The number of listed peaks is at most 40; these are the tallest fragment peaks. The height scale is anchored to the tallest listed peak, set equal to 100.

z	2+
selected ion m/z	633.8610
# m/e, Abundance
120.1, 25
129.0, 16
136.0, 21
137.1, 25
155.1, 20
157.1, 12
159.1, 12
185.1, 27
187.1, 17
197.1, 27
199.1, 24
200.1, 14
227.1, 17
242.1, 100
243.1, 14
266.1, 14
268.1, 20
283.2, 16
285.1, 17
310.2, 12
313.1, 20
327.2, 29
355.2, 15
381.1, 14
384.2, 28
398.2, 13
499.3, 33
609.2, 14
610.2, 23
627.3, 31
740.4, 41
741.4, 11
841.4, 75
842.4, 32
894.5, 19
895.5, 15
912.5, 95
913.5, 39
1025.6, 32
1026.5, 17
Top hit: AGLLATLQDTQK[Label:13C(6)15N(2)] (prob. 0.99)
Modifications: a heavy SILAC label on K12
Molecular formula: C48[13C]6H95N13[15N]2O19
Bonds covered: 10 of 11
Species: Homo sapiens
Observed mass: 1265.707 Da
Ions assigned: 242.1 [b3] | 912.5 [y8] | 841.4 [y7] | 740.4 [y6] | 913.5 [y8 M+1] | 499.3 [y4] | 842.4 [y7 M+1] | 1025.6 [y9] | 627.3 [y5] | 327.2 [a4] | 384.2 [y3] | 137.1 [y1-H2O] | 610.2 [y5-NH3] | 155.1 [y1] | 894.5 [y8-H2O] | 1026.5 [y9 M+1] | 283.2 [y2] | 129.0 [b2] | 355.2 [b4] | 266.1 [y2-NH3] | 609.2 [y5-H2O] | 398.2 [a5] | 741.4 [y6 M+1]

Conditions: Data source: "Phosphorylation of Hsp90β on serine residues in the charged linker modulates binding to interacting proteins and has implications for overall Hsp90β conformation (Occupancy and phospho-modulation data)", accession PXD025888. The analysed material came from Homo sapiens. Spectrometer: Orbitrap Fusion. Fragments were measured at unit resolution, so match them within 0.5 m/z.